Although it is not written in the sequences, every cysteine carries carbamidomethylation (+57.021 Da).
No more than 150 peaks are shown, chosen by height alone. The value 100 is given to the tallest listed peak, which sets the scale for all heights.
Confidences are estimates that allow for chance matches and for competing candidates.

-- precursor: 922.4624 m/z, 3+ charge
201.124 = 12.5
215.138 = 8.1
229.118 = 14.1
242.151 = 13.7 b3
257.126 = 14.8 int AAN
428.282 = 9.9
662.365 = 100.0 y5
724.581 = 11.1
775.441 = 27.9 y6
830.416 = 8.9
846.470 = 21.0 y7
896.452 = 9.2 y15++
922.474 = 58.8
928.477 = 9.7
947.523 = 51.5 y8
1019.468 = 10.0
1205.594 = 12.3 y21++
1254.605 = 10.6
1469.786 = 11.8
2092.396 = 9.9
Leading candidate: VAANSGFDVLCHALESFTALPYNLR 90%
Modifications: only the fixed ones; Matched intensity: 59%; Bonds covered: 7 of 24; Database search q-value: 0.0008; Precursor neutral mass: 2764.365 Da; Stretches of unproven order: V1-A3, S5-L10, C11-F17, P21-R25

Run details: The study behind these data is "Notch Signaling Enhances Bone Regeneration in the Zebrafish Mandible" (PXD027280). Taxon: Danio rerio. The sample: material: regenerating mandible tissue. The digesting enzyme was trypsin. Acquisition was done on Q Exactive HF. Where isotope peaks gave a fragment's charge, it was converted to its singly charged m/z.